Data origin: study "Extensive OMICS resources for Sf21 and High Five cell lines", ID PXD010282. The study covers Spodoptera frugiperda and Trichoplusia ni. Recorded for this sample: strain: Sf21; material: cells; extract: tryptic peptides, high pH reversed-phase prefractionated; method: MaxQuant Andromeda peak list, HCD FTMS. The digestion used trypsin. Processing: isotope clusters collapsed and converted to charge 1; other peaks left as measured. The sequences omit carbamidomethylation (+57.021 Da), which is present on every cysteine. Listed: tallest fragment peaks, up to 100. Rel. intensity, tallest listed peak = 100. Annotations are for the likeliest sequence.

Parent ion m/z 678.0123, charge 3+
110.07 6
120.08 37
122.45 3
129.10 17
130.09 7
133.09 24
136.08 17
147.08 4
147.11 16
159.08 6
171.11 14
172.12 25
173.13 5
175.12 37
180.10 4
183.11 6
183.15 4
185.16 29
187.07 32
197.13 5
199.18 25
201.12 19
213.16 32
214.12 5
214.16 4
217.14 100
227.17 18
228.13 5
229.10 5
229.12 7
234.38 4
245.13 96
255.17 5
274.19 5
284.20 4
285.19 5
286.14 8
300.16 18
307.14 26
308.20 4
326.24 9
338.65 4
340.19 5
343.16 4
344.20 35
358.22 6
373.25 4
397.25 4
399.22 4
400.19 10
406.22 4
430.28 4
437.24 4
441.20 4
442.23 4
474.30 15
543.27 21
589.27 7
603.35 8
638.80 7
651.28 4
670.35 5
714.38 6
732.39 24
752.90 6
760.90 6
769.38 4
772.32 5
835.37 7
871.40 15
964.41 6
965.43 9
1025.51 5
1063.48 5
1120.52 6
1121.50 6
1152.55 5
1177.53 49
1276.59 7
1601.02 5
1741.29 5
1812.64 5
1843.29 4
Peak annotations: [(110.07, "H immonium"), (129.10, "y1-H2O"), (130.09, "y1-NH3"), (136.08, "Y immonium"), (147.11, "y1"), (214.12, "internal VGG"), (217.14, "a2"), (245.13, "b2"), (284.20, "internal LLG"), (286.14, "internal GEV"), (300.16, "internal LGE"), (307.14, "y2"), (326.24, "internal LVL"), (343.16, "internal GEVG"), (344.20, "b3"), (399.22, "internal LGEV"), (406.22, "y3"), (543.27, "y4"), (589.27, "y10(2+)"), (638.80, "y11(2+)"), (835.37, "y6"), (964.41, "y7"), (1063.48, "y8"), (1177.53, "y10"), (1276.59, "y11")]
Likeliest peptide: MLVLLGEVGGVEEYHVCK
Probability: 0.99
Could also be: none close
Mods: only the fixed ones
Molecular formula: C90H146N22O27S2
Calculated mass: 2031.0169 Da
Mass error: -0.9 ppm
Share of listed intensity explained: 46%
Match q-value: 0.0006
Precursor neutral mass: 2031.015 Da